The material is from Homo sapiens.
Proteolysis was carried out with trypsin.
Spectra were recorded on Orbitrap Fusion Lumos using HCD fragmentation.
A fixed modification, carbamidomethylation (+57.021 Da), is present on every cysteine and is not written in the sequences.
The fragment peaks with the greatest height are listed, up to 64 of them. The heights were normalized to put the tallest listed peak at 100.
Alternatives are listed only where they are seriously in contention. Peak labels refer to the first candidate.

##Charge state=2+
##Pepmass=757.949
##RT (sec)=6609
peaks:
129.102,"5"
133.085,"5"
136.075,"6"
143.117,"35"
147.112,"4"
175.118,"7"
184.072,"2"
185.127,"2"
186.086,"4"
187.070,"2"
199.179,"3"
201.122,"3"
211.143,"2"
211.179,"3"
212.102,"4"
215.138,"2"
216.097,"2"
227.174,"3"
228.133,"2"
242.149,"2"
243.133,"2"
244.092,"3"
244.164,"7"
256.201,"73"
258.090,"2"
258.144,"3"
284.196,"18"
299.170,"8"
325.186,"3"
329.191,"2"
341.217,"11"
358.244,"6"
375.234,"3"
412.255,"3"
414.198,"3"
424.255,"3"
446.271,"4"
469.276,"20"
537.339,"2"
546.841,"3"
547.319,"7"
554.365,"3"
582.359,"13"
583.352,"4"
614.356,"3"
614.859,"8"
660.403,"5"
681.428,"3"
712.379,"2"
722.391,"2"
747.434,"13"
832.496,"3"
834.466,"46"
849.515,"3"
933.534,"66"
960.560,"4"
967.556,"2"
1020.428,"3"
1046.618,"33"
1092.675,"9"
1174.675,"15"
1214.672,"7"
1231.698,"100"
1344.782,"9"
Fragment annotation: 129.102 is y1-18, 143.117 is a2, 147.112 is y1, 228.133 is b3, 341.217 is b4, 547.319 is b11-18^2+, 660.403 is y6, 747.434 is y7, 1174.675 is y11, 1344.782 is y13
Best candidate: IGGINSLLSKQAVSK, probability 90%
Mods: none
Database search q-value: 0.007
From protein: Cilia- and flagella-associated protein 70 (CFAP70, Q5T0N1)
Species: Homo sapiens
Measured neutral mass: 1513.883 Da